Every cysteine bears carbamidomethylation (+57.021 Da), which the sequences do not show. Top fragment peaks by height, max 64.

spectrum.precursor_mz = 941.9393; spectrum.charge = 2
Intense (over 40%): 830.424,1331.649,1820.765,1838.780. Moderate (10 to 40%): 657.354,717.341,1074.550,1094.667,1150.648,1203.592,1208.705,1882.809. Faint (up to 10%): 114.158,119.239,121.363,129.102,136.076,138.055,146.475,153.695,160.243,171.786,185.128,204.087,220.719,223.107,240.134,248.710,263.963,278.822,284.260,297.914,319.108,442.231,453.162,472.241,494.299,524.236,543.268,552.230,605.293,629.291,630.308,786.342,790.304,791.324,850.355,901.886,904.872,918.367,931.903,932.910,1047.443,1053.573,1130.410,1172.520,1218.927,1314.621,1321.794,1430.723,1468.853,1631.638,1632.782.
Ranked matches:
* YSSDVQEMILSSATADR[Label:13C(6)15N(4)] - 99%
Formula: C71[13C]6H125N17[15N]4O31S
Mass error: -0.7 ppm
Matched intensity: 38%
Bonds covered: 10 of 16
Species: Homo sapiens
Neutral mass: 1881.864 Da
Order taken from the database: Y1-S2, S3-D4, M8-I9, S12-A13, T14-D16
Fragment annotation:
136.076 → immonium Y
185.128 → y1
223.107 → a2
453.162 → b4
472.241 → y4
524.236 → a5
552.230 → b5
630.308 → y6
717.341 → y7
791.324 → b7-18
830.424 → y8
1074.550 → y10
1203.592 → y11
1314.621 → y12-17
1331.649 → y12
1430.723 → y13
1632.782 → y15

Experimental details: The origin of the sample is Homo sapiens. Conditions of this sample: strain: Jurkat T cells with heavy-labelled Raji B cells; material: PD-1-OST affinity-purified complexes from cell lysate; extract: Strep-Tactin affinity purification. Digestion enzyme: trypsin. What were the spectra measured on? Orbitrap Fusion Lumos. These are deconvoluted peaks, so an ion of higher charge, the precursor included, can appear at its 1+ m/z.